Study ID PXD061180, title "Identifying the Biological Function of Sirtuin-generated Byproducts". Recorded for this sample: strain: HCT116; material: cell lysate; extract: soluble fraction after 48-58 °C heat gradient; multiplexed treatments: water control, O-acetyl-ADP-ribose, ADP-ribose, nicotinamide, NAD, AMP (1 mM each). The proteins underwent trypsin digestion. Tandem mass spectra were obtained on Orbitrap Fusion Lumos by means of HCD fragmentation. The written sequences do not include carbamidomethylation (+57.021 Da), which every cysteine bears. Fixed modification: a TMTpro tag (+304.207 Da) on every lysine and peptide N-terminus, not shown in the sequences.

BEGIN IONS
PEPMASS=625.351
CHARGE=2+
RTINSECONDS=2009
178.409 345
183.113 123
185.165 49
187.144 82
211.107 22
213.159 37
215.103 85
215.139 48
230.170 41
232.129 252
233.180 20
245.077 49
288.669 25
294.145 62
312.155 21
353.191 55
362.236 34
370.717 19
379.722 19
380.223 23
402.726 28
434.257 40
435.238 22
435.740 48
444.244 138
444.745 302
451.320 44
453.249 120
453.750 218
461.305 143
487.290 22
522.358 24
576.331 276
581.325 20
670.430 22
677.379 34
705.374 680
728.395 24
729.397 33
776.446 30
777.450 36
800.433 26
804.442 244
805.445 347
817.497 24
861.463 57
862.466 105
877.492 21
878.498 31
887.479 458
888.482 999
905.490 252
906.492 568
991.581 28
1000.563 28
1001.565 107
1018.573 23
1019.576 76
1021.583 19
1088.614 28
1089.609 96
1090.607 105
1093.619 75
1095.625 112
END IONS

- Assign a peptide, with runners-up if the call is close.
  1. GVDEVTIVN: 99%

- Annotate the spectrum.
  int(IV-CO) = 185.165; int(TI-CO) = 187.144; int(IV) = 213.159; y2-NH3 = 215.103; int(TI) = 215.139; y2 = 232.129; int(DE) = 245.077; b1 = 362.236; b2 = 461.305; b3 = 576.331; a4 = 677.379; b4 = 705.374; a5 = 776.446; b5 = 804.442; a6 = 877.492; b6-H2O = 887.479; b6 = 905.490; b7-H2O = 1000.563; b7 = 1018.573